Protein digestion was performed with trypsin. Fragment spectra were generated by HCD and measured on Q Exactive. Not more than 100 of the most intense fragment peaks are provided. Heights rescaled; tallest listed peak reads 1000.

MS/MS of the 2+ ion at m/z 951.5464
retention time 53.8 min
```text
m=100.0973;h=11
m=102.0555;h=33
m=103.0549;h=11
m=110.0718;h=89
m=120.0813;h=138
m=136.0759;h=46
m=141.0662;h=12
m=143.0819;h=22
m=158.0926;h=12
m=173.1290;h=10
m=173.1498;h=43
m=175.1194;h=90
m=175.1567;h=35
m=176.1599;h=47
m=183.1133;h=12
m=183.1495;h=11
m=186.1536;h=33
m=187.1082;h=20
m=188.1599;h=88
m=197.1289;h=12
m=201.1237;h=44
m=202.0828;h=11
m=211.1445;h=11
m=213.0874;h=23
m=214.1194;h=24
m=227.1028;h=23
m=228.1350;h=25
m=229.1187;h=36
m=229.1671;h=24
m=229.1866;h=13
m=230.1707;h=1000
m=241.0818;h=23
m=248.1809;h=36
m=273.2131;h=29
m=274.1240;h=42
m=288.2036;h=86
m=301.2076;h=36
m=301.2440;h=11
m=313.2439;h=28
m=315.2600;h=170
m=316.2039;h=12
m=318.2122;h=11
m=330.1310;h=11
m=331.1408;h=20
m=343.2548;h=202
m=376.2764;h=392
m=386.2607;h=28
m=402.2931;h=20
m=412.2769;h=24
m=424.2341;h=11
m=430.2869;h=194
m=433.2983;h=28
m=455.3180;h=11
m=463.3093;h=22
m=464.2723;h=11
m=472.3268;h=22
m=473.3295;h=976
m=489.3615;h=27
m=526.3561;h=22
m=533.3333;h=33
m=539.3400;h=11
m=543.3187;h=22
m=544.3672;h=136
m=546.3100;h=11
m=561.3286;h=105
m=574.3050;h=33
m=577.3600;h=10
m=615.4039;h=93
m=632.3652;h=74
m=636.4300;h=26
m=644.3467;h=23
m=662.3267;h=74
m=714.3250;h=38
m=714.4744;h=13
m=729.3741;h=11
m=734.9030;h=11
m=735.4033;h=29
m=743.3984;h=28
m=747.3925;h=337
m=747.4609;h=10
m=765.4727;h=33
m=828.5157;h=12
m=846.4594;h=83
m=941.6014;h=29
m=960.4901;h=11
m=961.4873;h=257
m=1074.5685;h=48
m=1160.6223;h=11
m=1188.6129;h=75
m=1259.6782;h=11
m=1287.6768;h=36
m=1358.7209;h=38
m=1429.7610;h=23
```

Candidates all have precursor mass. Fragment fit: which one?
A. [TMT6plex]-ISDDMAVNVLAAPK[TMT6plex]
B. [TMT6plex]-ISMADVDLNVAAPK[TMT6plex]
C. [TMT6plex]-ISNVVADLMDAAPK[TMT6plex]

B: [TMT6plex]-ISMADVDLNVAAPK[TMT6plex].

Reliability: near certain
Peaks accounted for:
376.2764 → y1
473.3295 → y2
544.3672 → y3
615.4039 → y4
714.4744 → y5
828.5157 → y6
941.6014 → y7
343.2548 → b1
430.2869 → b2
561.3286 → b3
632.3652 → b4
747.3925 → b5
846.4594 → b6
961.4873 → b7
1074.5685 → b8
1188.6129 → b9
1287.6768 → b10
1358.7209 → b11
1429.7610 → b12
455.3180 → y2-H2O
526.3561 → y3-H2O
412.2769 → b2-H2O
543.3187 → b3-H2O
315.2600 → a1
402.2931 → a2
533.3333 → a3
1160.6223 → a9
143.0819 → int. AA
201.1237 → int. DL-CO
214.1194 → int. NV
228.1350 → int. LN
229.1187 → int. DL
330.1310 → int. DVD
230.1707 → intact tag